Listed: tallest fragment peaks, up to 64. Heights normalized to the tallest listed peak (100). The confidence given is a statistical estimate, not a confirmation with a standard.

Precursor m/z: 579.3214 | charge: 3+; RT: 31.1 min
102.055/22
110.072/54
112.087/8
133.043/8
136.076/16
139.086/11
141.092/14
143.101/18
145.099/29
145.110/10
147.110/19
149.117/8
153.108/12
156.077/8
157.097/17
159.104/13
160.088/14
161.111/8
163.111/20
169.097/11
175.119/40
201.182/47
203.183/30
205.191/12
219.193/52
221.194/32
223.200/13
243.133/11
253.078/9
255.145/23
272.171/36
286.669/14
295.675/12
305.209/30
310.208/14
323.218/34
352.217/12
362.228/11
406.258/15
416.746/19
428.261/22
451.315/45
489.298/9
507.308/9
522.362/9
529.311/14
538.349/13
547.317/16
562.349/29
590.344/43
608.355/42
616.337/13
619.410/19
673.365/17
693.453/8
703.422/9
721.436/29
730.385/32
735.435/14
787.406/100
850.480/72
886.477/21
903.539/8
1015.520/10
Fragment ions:
- 102.055: Imm-E
- 112.087: Imm-R-NH3
- 157.097: int(VG)
- 175.119: y1
- 243.133: int(LE)
- 255.145: y2-NH3
- 272.171: y2
- 406.258: b1
- 428.261: y4
- 489.298: b2-H2O
- 507.308: b2
- 529.311: y5
- 590.344: b3-H2O
- 608.355: b3
- 616.337: y6
- 673.365: y7
- 703.422: b4-H2O
- 721.436: b4
- 730.385: y8
- 787.406: y9
- 850.480: b5
- 886.477: y10
- 1015.520: y11
Peptide: [iTRAQ8plex]-TTTLEVGGGSTGVPR [secure, 99%]
Formula: C66[13C]7H126N21[15N]O26; Backbone bonds with an ion: 13 of 14; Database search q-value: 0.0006; Source protein: Putative basement membrane-specific heparan sulfate proteoglycan core protein isoform X11 (C7M84_005268, A0A3R7SUV3); Residues: 700-714; Species: Penaeus vannamei; Order taken from the database: G12-V13

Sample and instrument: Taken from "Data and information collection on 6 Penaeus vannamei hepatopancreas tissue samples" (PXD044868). The sample analysed here came from Penaeus vannamei. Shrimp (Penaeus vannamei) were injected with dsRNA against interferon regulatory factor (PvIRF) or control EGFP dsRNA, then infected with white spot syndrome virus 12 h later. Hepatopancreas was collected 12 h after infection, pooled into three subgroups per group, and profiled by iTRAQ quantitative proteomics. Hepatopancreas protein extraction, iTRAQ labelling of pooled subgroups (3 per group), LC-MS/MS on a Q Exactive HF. Recorded for this sample: material: hepatopancreas; treatment: white spot syndrome virus infection; time: 12 h post infection. The digest was prepared with trypsin. Measured on Q Exactive HF.